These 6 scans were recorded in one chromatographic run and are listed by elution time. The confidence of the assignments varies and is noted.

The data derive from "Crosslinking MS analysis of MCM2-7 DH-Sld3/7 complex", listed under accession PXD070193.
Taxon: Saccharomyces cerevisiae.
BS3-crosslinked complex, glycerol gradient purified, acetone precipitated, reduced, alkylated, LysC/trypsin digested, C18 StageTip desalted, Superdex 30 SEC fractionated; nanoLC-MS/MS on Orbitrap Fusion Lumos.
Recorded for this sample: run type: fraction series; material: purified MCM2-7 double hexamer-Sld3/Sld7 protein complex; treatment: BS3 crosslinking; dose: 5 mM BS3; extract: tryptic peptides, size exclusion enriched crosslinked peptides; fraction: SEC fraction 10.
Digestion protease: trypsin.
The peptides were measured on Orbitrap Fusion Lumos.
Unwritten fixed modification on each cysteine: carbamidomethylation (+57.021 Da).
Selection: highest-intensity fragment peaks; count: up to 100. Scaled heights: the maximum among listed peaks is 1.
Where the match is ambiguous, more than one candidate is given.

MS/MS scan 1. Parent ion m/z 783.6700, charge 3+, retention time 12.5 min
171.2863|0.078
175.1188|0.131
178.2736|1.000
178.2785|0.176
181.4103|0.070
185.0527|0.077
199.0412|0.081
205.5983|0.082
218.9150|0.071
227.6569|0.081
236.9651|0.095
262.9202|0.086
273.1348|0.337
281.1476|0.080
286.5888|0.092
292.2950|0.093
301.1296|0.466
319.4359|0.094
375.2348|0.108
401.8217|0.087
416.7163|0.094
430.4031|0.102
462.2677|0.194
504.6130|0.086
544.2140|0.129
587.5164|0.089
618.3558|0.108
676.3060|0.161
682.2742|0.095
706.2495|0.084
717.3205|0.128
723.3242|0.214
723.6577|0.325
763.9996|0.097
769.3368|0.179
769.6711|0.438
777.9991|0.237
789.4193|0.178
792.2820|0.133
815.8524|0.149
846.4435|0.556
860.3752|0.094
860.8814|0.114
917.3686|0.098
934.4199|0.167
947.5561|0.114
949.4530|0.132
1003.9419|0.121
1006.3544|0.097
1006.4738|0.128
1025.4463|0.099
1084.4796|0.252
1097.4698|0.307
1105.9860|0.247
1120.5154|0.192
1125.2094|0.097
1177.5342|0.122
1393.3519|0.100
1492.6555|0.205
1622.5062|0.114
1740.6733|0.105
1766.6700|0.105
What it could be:
* HYSSS(ph)RSGGGGGGGGCGGGGGVSSLR as its M+2 isotope	very low
* HYS(ph)SSRSGGGGGGGGCGGGGGVSSLR as its M+2 isotope	very low
* HYSS(ph)SRSGGGGGGGGCGGGGGVSSLR as its M+2 isotope	very low
* HYSSSRS(ph)GGGGGGGGCGGGGGVSSLR as its M+2 isotope	very low
Protein's organism: Homo sapiens
Fragment ions for the leading candidate: 175.1188 y1, 273.1348 a2, 301.1296 b2, 375.2348 y3, 462.2677 y4, 544.2140 b5-H3PO4, 618.3558 y6, 789.4193 y9, 846.4435 y10, 1006.4738 y11, 1120.5154 y13, 1177.5342 y14

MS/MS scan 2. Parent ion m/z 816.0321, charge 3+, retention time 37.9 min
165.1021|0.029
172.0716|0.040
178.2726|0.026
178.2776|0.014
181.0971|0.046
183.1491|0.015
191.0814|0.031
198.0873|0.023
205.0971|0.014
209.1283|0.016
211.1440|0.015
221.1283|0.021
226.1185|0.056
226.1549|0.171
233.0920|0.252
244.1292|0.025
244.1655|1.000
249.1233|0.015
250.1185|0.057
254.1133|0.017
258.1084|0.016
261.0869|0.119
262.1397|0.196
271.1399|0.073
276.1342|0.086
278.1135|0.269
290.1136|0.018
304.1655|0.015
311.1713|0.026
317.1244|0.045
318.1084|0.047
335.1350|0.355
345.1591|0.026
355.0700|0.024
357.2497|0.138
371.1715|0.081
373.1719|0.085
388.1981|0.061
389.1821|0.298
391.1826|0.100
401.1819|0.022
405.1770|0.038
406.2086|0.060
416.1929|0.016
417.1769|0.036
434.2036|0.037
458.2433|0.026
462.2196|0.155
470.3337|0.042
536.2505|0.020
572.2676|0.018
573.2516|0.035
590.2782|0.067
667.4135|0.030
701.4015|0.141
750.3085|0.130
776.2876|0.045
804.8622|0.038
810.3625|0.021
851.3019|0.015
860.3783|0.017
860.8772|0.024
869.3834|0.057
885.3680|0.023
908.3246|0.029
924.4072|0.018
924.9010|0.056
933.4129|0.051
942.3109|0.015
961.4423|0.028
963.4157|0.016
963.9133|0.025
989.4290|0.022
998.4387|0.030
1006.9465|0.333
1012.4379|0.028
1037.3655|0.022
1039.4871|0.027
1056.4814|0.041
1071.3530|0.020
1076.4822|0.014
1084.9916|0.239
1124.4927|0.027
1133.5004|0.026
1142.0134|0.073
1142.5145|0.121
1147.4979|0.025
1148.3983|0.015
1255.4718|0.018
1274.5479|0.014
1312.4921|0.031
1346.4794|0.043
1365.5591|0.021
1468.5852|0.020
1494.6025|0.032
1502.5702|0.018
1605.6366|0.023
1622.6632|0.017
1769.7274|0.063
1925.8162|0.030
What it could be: unassigned

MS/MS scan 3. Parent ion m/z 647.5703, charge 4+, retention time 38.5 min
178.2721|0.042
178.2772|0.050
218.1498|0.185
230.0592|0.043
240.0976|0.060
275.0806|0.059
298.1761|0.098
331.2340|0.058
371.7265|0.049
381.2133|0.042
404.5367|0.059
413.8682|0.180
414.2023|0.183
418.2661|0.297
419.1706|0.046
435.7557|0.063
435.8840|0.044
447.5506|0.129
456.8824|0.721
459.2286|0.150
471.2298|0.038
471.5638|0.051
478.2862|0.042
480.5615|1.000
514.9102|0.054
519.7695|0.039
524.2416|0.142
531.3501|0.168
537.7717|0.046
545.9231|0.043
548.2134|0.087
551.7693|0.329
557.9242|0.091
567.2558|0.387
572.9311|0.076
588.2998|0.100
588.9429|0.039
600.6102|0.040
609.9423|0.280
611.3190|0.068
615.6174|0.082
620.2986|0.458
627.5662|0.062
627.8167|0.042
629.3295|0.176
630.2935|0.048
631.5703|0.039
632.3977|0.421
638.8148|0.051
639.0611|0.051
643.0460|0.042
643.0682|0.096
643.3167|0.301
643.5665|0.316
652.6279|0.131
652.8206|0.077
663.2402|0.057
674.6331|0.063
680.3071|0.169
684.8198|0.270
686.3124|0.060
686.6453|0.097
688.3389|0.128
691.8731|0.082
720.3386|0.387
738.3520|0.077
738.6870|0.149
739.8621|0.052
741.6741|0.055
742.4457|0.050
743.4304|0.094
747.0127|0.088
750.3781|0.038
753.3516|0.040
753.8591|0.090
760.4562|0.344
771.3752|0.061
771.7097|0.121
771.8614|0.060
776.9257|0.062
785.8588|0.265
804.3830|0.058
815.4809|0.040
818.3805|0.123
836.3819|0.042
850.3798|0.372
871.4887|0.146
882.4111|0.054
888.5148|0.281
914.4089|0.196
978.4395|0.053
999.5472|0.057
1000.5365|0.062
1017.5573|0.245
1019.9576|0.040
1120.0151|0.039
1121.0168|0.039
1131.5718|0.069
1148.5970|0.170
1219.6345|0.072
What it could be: no confident match

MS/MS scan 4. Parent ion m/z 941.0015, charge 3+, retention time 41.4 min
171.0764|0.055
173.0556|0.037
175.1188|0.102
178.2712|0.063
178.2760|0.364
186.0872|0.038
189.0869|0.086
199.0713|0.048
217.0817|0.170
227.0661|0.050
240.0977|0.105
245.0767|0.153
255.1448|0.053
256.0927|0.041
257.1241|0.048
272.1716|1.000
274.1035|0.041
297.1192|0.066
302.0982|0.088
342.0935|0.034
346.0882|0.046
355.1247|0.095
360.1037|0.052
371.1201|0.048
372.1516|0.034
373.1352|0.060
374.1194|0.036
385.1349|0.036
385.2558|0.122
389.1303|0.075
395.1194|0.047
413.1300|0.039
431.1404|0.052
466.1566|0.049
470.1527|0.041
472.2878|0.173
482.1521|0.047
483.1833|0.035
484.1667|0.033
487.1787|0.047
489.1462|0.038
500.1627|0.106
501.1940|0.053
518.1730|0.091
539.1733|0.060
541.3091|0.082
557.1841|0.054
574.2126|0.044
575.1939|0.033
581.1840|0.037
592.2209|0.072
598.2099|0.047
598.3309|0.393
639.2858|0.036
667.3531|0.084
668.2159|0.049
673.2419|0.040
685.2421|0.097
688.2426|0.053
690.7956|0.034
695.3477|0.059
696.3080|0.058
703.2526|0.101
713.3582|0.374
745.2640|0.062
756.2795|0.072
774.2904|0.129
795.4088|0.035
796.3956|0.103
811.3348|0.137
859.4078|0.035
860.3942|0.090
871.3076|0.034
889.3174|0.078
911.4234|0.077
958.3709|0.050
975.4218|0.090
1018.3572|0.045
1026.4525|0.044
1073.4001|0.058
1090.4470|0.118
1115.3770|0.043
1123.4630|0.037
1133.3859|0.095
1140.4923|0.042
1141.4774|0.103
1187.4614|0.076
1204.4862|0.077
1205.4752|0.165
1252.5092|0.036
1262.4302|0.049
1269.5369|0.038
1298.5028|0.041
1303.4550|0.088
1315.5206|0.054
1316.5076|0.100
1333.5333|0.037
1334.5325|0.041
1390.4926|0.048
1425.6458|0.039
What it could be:
* SEGDEGQADEDEQQDDDM(ox)N(deam)GS(ph)SLPR	high
Explained intensity: 69%; Protein's organism: Saccharomyces cerevisiae
Fragment ions: 173.0556 GD internal, 175.1188 y1, 186.0872 GQ internal, 189.0869 a2, 199.0713 b2-H2O, 217.0817 b2, 227.0661 DE-H2O internal, 245.0767 DE internal, 255.1448 y2-NH3, 256.0927 b3-H2O, 257.1241 QQ internal, 272.1716 y2, 274.1035 b3, 302.0982 EGD internal, 342.0935 DED-H2O internal, 346.0882 DDD internal, 355.1247 DEQ-H2O internal, 360.1037 DED internal, 371.1201 b4-H2O, 372.1516 QQD internal, 373.1352 DEQ internal, 374.1194 EDE internal, 385.2558 y3, 389.1303 b4, 431.1404 EGDE internal, 472.2878 y4, 487.1787 QQDD internal, 489.1462 DEDE internal, 500.1627 b5-H2O, 501.1940 DEQQ internal, 518.1730 b5, 541.3091 y5-H3PO4, 557.1841 b6-H2O, 575.1939 b6, 598.3309 y6-H3PO4, 639.2858 y5, 685.2421 b7-H2O, 696.3080 y6, 703.2526 b7, 713.3582 y7-H3PO4, 756.2795 b8-H2O, 774.2904 b8, 811.3348 y7, 860.3942 y8-H3PO4, 871.3076 b9-H2O, 889.3174 b9, 958.3709 y8, 975.4218 y9-H3PO4, 1018.3572 b10, 1073.4001 y9, 1090.4470 y10-H3PO4, 1115.3770 b11-H2O, 1133.3859 b11, 1205.4752 y11-H3PO4, 1262.4302 b12, 1303.4550 y11, 1333.5333 y12-H3PO4, 1334.5325 y12-H3PO4 iso1, 1390.4926 b13

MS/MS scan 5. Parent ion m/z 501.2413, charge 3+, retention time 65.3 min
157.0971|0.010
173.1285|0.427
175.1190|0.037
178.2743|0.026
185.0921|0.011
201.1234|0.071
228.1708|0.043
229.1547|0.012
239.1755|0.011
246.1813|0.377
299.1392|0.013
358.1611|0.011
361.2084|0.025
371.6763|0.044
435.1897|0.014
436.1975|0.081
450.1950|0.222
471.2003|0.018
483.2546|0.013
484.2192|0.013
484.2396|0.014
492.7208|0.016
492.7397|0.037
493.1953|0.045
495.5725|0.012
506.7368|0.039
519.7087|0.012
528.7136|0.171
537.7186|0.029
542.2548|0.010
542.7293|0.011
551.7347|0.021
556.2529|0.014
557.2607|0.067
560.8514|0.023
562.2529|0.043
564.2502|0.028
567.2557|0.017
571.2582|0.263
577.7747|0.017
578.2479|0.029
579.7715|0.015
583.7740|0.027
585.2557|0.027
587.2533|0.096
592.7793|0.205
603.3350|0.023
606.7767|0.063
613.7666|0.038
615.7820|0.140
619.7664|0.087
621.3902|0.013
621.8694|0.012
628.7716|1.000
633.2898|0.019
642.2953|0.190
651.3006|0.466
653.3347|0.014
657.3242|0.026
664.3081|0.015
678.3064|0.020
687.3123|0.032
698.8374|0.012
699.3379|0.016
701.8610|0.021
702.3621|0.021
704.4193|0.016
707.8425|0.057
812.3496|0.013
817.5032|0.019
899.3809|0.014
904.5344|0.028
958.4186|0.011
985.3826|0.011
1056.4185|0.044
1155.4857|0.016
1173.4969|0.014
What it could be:
* SIAPSIYELEDVK with a calcium ion in place of two protons (+37.947 Da); the site is not settled	high
Protein's organism: Saccharomyces cerevisiae
Fragment ions: 173.1285 a2, 201.1234 b2, 228.1708 y2-H2O, 229.1547 y2-NH3, 246.1813 y2, 358.1611 LED internal, 361.2084 y3, 567.2557 y9++, 603.3350 y5, 606.7767 y10-H2O++, 615.7820 y10++, 642.2953 y11-H2O++, 651.3006 y11++, 698.8374 y12-H2O++, 699.3379 y12-H2O++ iso1, 707.8425 y12++, 899.3809 b8

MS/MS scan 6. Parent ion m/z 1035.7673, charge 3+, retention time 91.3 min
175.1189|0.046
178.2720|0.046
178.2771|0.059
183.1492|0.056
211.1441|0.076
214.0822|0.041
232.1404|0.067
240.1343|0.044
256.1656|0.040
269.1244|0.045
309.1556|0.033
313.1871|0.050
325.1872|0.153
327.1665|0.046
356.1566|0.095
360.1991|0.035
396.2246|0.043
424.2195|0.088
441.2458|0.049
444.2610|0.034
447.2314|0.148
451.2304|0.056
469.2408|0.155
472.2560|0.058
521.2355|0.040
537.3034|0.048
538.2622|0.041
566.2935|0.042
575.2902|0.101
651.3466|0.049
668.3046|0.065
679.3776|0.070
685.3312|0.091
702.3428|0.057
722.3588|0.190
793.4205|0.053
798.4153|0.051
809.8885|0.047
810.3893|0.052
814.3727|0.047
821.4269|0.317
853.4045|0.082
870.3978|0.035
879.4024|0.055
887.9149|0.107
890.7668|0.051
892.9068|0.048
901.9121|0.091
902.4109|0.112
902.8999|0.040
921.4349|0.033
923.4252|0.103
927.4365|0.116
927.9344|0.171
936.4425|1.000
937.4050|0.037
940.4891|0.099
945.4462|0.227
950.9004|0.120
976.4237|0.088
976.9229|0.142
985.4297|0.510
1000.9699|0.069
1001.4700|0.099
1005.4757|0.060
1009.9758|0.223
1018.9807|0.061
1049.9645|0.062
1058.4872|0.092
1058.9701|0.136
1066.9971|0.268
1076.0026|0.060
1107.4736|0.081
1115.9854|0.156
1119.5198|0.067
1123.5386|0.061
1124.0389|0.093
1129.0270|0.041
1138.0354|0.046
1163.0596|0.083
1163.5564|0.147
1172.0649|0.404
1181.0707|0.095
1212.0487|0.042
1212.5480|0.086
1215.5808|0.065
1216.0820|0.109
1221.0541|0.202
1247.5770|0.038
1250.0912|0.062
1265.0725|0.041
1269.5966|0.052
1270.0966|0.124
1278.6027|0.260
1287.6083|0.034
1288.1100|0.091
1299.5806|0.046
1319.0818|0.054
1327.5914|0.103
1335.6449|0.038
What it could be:
* AAIGSS(ph)PLNFPS(ph)SSQRQNS(ph)DVFQSQGR	moderate
* AAIGS(ph)SPLNFPS(ph)SSQRQNS(ph)DVFQSQGR	very low
* AAIGSS(ph)PLNFPSS(ph)SQRQNS(ph)DVFQSQGR	very low
Protein's organism: Saccharomyces cerevisiae
Fragment ions for the leading candidate: 175.1189 y1, 232.1404 y2, 256.1656 b3, 313.1871 b4, 325.1872 PLN internal, 360.1991 y3, 447.2314 y4, 469.2408 b6-H3PO4, 472.2560 PLNF internal, 566.2935 b7-H3PO4, 575.2902 y5, 679.3776 b8-H3PO4, 702.3428 y12-H3PO4++, 722.3588 y6, 793.4205 b9-H3PO4, 809.8885 y14-H3PO4++, 810.3893 y14-H3PO4++ iso1, 821.4269 y7, 853.4045 y15-H3PO4++, 940.4891 b10-H3PO4, 985.4297 y17-H3PO4++, 1005.4757 y9-H3PO4, 1058.9701 y18-H3PO4++, 1115.9854 y19-H3PO4++, 1119.5198 y10-H3PO4, 1221.0541 y21-H3PO4++, 1247.5770 y11-H3PO4